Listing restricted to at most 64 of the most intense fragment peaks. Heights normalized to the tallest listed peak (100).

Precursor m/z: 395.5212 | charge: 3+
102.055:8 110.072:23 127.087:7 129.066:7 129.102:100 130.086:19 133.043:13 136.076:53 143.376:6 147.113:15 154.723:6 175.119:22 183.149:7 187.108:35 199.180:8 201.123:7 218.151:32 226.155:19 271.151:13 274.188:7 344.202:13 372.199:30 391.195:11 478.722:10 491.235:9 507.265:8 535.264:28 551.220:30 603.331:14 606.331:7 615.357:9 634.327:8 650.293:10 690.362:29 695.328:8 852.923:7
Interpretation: RNTYVC[Carbamidomethyl]SER
How sure: 0.99
Error: +1.2 ppm | Share of listed intensity explained: 39% | Cleavages seen: 6 of 8 | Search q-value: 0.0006 | Protein's organism: Homo sapiens
Fragment matches:
- y(1) +R, 175.119
- y(3) +SE, 391.195
- y(4) +C[Carbamidomethyl], 551.220
- y(5) +V, 650.293
- b(2) +RN, 271.151
- b(3) +T, 372.199
- b(4) +Y, 535.264
- b(5) +V, 634.327
- a(3), 344.202
- a(4), 507.265
- immonium E, 102.055
- immonium C(cam), 133.043
- immonium Y, 136.076

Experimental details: The sample was prepared from Homo sapiens. Sample conditions: strain: HEK293; material: cultured cells; genotype: expressing SELENON R189* nonsense variant (FLAG-tagged); treatment: sodium selenite; dose: 1 µM; extract: whole-cell lysate, gel-separated. The digesting enzyme was trypsin. These are HCD spectra acquired on Q Exactive.